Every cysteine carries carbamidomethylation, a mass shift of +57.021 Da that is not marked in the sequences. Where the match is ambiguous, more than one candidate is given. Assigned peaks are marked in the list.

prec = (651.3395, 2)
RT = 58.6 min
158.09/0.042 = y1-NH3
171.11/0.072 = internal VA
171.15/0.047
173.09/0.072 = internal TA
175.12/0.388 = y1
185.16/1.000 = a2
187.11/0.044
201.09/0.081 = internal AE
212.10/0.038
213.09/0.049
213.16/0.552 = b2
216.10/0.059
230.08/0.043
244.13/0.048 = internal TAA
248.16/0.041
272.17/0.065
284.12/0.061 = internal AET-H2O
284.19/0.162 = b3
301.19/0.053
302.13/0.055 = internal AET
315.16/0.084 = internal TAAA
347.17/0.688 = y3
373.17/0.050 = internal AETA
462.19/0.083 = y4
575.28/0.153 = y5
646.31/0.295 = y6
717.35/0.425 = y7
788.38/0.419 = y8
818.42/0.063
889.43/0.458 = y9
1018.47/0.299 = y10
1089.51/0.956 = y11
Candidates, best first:
1. IVAETAAAIDGDR | 99%
PTMs: none | Elemental formula: C54H92N16O21 | Calculated monoisotopic mass: 1300.6623 Da | Matched intensity: 93% | Backbone bonds with an ion: 10 of 12 | Precursor neutral mass: 1300.664 Da

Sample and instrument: Enzyme: trypsin. The spectra were recorded on Q Exactive.